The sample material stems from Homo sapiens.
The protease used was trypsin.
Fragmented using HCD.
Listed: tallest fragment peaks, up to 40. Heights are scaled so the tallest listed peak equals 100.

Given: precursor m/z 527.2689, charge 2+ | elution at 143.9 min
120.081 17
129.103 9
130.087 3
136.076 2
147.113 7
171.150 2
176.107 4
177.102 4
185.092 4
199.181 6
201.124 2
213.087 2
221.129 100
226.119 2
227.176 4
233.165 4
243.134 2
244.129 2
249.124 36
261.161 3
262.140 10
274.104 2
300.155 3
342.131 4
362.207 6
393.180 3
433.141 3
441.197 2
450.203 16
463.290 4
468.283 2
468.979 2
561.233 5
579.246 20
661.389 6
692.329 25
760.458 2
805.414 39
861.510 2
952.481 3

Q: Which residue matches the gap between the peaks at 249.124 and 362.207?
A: Between the peaks lies a gap of 113.083, matching leucine or isoleucine (L/I), for which the residue mass is 113.084.

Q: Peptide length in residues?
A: Peptide length = 9 residues.

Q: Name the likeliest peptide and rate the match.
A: TFLIEGMDK
Est. probability: 0.99

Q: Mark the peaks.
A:
| m/z | ion |
|---|---|
| 120.081 | imm. F |
| 129.103 | y1-H2O+ |
| 130.087 | y1-NH3+ |
| 147.113 | y1+ |
| 199.181 | internal LI-CO |
| 221.129 | a2+ |
| 227.176 | internal LI |
| 233.165 | internal FL-CO |
| 243.134 | internal IE |
| 244.129 | y2-H2O+ |
| 249.124 | b2+ |
| 261.161 | internal FL |
| 262.140 | y2+ |
| 300.155 | internal IEG |
| 362.207 | b3+ |
| 393.180 | y3+ |
| 433.141 | internal EGMD |
| 450.203 | y4+ |
| 561.233 | y5-H2O+ |
| 579.246 | y5+ |
| 692.329 | y6+ |
| 805.414 | y7+ |
| 952.481 | y8+ |

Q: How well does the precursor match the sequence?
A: The calculated value is m/z 527.2679, and the resulting error is +1.9 ppm.